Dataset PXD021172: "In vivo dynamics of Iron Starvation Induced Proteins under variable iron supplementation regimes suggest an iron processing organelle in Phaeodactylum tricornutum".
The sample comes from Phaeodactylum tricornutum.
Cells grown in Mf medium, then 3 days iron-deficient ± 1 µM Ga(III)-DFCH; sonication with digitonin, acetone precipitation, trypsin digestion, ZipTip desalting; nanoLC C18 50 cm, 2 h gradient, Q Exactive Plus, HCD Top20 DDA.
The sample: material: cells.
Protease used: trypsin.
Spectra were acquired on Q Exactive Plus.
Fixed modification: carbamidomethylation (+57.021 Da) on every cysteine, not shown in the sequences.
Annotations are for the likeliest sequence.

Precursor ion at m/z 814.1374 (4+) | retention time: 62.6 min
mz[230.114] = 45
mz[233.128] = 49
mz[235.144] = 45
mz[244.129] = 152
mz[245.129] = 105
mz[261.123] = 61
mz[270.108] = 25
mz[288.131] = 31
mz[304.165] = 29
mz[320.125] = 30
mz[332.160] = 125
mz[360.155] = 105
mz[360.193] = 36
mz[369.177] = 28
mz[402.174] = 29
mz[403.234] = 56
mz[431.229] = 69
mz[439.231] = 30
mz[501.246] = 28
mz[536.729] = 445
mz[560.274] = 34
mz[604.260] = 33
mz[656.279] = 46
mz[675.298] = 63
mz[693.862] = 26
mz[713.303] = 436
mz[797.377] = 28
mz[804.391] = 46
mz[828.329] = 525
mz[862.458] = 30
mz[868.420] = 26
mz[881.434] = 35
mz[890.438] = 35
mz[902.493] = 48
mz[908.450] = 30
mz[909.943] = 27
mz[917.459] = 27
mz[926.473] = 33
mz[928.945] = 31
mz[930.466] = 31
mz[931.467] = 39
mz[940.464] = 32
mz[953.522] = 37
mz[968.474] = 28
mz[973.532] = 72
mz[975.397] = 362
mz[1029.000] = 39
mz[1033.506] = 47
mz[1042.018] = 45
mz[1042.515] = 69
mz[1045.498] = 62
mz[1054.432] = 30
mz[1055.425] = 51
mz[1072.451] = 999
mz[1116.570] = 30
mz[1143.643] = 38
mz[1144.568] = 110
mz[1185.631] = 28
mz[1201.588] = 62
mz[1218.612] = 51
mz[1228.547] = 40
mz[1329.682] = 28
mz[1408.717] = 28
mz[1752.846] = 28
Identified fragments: y9 at 1072.451; y7 at 828.329; y9++ at 536.729; y6 at 713.303; y8 at 975.397; b3 at 332.160; b10 at 1144.568; int. PF at 245.129; int. PFD at 360.155; b19++ M+1 at 1042.515; b4 at 431.229; b6 at 675.298; b11 at 1201.588; b9 at 1045.498; int. PY at 261.123; a4 at 403.234; y9-NH3 at 1055.425; int. PY-CO at 233.128; b19-NH3++ at 1033.506; b14++ at 804.391; y5 at 656.279; b19++ at 1042.018; y11 at 1228.547; int. PYV at 360.193; b16-H2O++ at 881.434; b16++ at 890.438; b5 at 560.274; int. PYVED at 604.260; b8 at 930.466; y9-H2O at 1054.432; int. FDG at 320.125; y3 at 439.231; a10 at 1116.570; a3 at 304.165; b12 at 1329.682
Best match: APYVEDVRDVGKYDATVFGVPFDGGCTYR
Posterior probability: 0.99
Runners-up: none in contention
Modifications: only the fixed ones | Formula: C146H213N37O46S | Theoretical neutral mass: 3252.5186 Da | Error: +0.6 ppm | Backbone bonds with an ion: 19 of 28 | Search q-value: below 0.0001